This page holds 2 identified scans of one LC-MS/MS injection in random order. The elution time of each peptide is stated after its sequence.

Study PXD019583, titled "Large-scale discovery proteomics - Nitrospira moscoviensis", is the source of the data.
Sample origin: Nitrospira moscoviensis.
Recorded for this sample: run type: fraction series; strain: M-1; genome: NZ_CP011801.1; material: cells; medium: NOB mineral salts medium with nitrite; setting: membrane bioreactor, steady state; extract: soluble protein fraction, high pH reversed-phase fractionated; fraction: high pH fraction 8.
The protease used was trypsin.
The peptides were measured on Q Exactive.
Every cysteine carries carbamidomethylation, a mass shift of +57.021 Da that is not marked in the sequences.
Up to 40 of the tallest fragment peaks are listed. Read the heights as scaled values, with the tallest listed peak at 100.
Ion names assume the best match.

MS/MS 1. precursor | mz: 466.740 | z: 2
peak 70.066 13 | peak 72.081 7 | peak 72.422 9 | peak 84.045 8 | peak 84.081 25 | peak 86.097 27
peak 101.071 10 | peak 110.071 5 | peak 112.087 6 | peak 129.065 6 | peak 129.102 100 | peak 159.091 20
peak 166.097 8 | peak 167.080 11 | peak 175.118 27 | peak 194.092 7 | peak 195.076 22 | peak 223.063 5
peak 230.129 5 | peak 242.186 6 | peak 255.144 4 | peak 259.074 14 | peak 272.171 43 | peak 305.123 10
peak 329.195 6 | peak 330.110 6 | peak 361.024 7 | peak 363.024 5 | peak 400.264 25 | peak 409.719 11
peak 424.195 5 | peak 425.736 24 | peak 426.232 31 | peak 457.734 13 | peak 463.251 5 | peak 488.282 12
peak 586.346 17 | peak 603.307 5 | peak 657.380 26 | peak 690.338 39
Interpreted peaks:
mz,ion
175.118,y1 +R
272.171,y2 +P
400.264,y3 +K
586.346,y4 +W
657.380,y5 +A
329.195,y5^2+
255.144,y2-17
259.074,b2-17
330.110,b3-17
101.071,a1
457.734,p-18^2+
70.066,immonium P
84.045,immonium Q-17
84.081,immonium K-17
112.087,immonium R-17
159.091,immonium W
Peptide call: QM(ox)AWKPR (secure, 99%)
Eluted at 9.7 min

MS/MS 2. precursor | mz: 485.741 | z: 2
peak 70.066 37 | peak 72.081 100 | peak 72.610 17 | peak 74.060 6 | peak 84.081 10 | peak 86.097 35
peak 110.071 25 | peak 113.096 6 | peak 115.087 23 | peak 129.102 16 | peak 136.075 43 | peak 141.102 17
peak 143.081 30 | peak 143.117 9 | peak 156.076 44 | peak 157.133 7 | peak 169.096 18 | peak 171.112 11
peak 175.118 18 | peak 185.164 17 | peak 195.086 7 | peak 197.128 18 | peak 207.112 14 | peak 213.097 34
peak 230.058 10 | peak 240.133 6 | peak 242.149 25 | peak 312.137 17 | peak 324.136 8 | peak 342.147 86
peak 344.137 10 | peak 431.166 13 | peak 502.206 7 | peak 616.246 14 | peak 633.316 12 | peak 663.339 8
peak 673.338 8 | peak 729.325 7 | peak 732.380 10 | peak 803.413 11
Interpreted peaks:
mz,ion
156.076,y1 +H
213.097,y2 +G
344.137,y3 +M
431.166,y4 +S
502.206,y5 +A
616.246,y6 +N
729.325,y7 +L
143.081,b2 +AA
242.149,b3 +V
195.086,y2-18
115.087,a2
143.117,internal AV-28
171.112,internal AV
72.081,immonium V
86.097,immonium L/I
110.071,immonium H
Peptide call: AAVLNASMGH (secure, 99%)
Eluted at 27.8 min